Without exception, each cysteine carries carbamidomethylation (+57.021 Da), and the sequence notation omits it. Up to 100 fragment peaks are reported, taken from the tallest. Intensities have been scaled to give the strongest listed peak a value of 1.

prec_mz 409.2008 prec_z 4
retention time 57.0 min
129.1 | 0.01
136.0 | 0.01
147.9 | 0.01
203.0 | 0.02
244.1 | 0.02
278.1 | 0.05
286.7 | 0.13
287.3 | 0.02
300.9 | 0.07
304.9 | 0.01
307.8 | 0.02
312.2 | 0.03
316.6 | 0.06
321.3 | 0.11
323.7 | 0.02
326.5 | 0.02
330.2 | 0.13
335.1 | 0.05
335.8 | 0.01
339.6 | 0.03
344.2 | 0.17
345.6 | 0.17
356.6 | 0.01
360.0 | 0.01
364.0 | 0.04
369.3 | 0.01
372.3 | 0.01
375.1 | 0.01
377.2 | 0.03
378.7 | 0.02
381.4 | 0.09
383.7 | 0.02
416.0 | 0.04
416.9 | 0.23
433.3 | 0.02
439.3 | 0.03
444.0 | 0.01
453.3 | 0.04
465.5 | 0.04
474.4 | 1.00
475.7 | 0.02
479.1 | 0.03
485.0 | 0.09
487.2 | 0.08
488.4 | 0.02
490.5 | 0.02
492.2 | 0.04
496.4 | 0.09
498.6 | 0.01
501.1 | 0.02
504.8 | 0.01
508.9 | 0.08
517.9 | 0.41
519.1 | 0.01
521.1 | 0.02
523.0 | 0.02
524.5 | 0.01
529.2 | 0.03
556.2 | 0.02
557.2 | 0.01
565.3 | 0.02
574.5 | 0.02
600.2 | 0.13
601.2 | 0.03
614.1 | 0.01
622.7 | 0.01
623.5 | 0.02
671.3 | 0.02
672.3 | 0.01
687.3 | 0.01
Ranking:
  YHADLSDADRITKE, probability 99%
Chemical formula: C69H108N20O26 | Mass error: -0.2 ppm | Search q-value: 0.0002 | Protein's organism: Schizosaccharomyces pombe | Order taken from the database: Y1-D4, D9-I11, T12-K13
Peaks accounted for:
* 377.2 = y3
* 381.4 = y6++
* 416.9 = y7++
* 474.4 = y8++
* 517.9 = y9++
* 345.6 = y9+++
* 574.5 = y10++
* 487.2 = b4
* 600.2 = b5
* 496.4 = b13+++
* 508.9 = y9-H2O++
* 344.2 = b6++ or a3
* 488.4 = b4 isotope
* 601.2 = b5 isotope

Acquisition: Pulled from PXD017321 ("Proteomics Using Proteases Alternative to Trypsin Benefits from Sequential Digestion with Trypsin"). The sample was obtained from Schizosaccharomyces pombe OY26. Cells lysed in RIPA with protease inhibitors, short in-gel run on 4-12% Bis-Tris gel, reduction/alkylation, in-gel digestion (AspN or GluC, 16 h), C18 StageTip desalting; nanoLC C18 110 min gradient, Orbitrap Elite, top-20 CID in ion trap. Protease: Glu-C. For these measurements the instrument was LTQ Orbitrap Elite and fragmentation was done by CID. Low-resolution MS/MS; allow 0.5 m/z on fragment masses.